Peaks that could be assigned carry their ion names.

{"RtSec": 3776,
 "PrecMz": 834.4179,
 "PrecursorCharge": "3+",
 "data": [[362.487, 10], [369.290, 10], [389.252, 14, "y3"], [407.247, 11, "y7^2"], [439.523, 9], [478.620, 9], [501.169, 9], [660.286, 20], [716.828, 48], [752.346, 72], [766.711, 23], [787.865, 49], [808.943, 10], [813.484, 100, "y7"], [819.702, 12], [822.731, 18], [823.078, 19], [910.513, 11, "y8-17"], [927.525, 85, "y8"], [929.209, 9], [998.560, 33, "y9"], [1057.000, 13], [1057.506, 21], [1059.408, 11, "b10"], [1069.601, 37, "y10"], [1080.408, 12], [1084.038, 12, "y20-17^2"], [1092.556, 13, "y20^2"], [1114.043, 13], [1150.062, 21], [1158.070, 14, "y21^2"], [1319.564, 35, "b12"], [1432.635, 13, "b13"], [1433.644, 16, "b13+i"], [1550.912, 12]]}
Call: SVMDSGFDGYFLIAANPVDILTR [very likely]
Modified residues: none | Chemical formula: C113H173N27O35S | Explained intensity: 49% | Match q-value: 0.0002 | From protein: L-lactate dehydrogenase 2 (ldh2, P65258) | Organism: Staphylococcus aureus | Order not fixed by the main ion series: S1-V2, D4-Y10, F11-L12, P17-I20, L21-R23

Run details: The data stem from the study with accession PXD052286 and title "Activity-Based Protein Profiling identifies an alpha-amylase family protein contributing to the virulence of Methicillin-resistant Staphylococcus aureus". In terms of species, the sample is from Staphylococcus aureus. Conditions of this sample: strain: USA300 JE2; material: cells; medium: tryptic soy agar with 100 mM MgCl2; time: 24 h growth; extract: streptavidin enrichment of probe-labelled proteins. Proteolytic enzyme: trypsin. Fragment spectra were generated by CID and measured on LTQ Orbitrap.